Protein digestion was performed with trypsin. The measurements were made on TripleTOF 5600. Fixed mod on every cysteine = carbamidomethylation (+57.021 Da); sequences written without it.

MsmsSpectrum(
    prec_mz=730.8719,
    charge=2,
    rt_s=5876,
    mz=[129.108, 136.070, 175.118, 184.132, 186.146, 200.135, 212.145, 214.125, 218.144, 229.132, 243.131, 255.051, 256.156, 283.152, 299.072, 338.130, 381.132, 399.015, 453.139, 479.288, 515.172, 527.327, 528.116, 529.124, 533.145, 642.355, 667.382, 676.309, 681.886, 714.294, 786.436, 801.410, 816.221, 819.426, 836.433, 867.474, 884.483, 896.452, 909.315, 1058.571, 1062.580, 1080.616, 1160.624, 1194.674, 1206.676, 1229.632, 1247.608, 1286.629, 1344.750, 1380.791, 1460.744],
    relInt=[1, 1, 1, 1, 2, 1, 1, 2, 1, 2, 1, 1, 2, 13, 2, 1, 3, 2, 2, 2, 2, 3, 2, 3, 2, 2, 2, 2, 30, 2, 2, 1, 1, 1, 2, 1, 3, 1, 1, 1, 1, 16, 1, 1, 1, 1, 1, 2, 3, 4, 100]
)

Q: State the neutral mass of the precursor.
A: The expression (m/z − 1.00728) × 2 evaluates to 1459.729 Da.

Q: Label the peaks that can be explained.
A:
  175.118 y1+
  229.132 y2-NH3+
  283.152 b3-H3PO4+
  381.132 b3+
  527.327 y5+
  676.309 b6+
  681.886 prec-H3PO4++
  836.433 b9-H3PO4+
  867.474 y9-NH3+
  884.483 y9+
  1080.616 y11+
  1206.676 y13-H3PO4+
  1247.608 y12+
  1286.629 b13+

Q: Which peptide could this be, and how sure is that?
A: RGS[Phospho]PVVNGSPIAAR
How sure: firm, 99%
Alternatives: none

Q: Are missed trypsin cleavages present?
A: 1, located after R1.

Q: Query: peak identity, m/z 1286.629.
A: The peak at m/z 1286.629 belongs to b13+, i.e. the first 13 residues (RGSPVVNGSPIAA), charge 1+.

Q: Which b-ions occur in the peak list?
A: b3, b6 and b13.